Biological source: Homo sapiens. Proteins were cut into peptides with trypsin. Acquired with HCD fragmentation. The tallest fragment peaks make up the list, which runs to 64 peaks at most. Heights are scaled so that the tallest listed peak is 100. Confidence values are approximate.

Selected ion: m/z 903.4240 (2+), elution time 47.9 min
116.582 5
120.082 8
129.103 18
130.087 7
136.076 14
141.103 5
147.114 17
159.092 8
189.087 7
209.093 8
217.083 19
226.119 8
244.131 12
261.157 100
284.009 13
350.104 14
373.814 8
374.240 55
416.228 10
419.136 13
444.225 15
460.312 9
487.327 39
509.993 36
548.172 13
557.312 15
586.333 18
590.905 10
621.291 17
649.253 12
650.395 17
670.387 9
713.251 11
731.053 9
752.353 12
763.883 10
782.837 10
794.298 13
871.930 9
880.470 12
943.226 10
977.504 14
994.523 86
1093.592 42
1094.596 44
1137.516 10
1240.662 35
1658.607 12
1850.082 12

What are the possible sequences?
TDSDM(+15.99)FVNTEYLINK 99%

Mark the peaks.
immonium F	120.082
y1-H2O	129.103
y1-NH3	130.087
immonium Y	136.076
y1	147.114
a2	189.087
b2	217.083
y2-NH3	244.131
y2	261.157
int SDM(+15.99)	350.104
y3	374.240
b4	419.136
y4	487.327
b5-H2O	548.172
b6-CH4SO	649.253
y5	650.395
b6	713.251
b7-H2O	794.298
y7	880.470
y8-NH3	977.504
y8	994.523
y9	1093.592
y9 isotope	1094.596
y10	1240.662

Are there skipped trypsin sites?
None.

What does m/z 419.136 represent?
m/z 419.136, ion b4, the first 4 residues (TDSD), charge 1+.

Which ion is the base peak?
At m/z 261.157 the ion is y2, which denotes the last 2 residues (NK), charge 1+.

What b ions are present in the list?
b2, b4 and b6.